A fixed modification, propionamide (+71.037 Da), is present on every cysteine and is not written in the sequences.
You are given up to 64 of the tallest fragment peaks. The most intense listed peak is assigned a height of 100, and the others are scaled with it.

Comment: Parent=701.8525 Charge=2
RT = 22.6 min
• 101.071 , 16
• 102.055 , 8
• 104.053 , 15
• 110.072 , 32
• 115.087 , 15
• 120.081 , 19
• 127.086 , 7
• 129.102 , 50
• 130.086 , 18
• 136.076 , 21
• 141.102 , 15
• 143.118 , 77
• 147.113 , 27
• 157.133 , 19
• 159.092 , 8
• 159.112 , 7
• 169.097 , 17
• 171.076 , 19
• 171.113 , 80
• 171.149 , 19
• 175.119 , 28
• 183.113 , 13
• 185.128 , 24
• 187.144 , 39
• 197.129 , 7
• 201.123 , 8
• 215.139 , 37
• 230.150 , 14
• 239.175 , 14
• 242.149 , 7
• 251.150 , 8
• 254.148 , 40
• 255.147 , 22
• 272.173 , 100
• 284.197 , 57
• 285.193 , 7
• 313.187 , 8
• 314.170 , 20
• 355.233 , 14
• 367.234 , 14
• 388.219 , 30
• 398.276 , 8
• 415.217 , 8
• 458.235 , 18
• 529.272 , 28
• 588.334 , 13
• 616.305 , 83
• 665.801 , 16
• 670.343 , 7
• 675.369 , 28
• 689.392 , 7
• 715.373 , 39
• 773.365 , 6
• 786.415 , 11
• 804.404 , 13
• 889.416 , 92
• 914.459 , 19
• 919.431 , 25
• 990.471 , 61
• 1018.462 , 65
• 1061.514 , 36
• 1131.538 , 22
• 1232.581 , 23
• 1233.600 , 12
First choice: AVTLECVSAGEPR (prob. 0.99)
Modifications: only the fixed ones; Calculated mass: 1401.6922 Da; Explained intensity: 50%; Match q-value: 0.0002; Protein: Basement membrane-specific heparan sulfate proteoglycan core protein (HSPG2, P98160); Species: Homo sapiens
Fragment matches:
- Imm-E, 102.055
- a2, 143.118
- b2, 171.113
- y1, 175.119
- internal VT-H2O, 183.113
- internal TL-CO, 187.144
- internal TL-H2O, 197.129
- internal VT, 201.123
- internal TL, 215.139
- b3-H2O, 254.148
- y2-NH3, 255.147
- y2, 272.173
- b4-H2O, 367.234
- y4, 458.235
- y5, 529.272
- y6, 616.305
- y7, 715.373
- y8, 889.416
- y9, 1018.462
- b11, 1131.538

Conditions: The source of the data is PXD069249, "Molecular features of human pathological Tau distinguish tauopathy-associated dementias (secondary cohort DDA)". The sample comes from Homo sapiens. Conditions of this sample: material: brain tissue, Brodmann area 39; extract: sarkosyl-insoluble fraction; clinical group: progressive supranuclear palsy. The digesting enzyme was trypsin. Fragment spectra were generated by HCD and measured on Q Exactive HF.